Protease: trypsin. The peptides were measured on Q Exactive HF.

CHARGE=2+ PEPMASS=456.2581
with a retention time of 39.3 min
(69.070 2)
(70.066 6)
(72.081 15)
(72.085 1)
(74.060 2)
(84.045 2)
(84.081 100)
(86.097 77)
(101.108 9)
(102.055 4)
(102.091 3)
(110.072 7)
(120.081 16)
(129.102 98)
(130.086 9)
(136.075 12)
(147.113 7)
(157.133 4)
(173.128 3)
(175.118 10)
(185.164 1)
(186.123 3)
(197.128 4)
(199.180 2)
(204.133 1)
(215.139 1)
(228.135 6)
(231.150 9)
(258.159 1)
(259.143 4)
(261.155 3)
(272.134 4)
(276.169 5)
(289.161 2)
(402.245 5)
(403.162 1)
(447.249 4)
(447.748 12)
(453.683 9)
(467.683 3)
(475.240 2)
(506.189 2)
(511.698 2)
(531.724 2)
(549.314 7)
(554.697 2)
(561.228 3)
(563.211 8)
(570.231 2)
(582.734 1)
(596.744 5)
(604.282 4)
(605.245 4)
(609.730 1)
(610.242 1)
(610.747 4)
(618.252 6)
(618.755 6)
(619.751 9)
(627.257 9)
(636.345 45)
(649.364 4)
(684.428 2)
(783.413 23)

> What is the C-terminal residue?
Arginine (R).

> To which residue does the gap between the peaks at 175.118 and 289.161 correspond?
That is a gap of 114.043, so it matches asparagine (N) (residue mass 114.043).

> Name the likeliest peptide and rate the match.
KFSFLNR (99%)

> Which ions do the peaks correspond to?
84.081 (Imm-K-NH3); 86.097 (Imm-L/I); 101.108 (a1); 120.081 (Imm-F); 175.118 (y1); 258.159 (b2-H2O); 259.143 (b2-NH3); 272.134 (y2-NH3); 276.169 (b2); 289.161 (y2); 402.245 (y3); 447.249 (p-H2O(2+)); 447.748 (p-NH3(2+)); 549.314 (y4); 636.345 (y5); 783.413 (y6)

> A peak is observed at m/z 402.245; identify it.
The peak at m/z 402.245 is y3: the last 3 residues (LNR), charge 1+.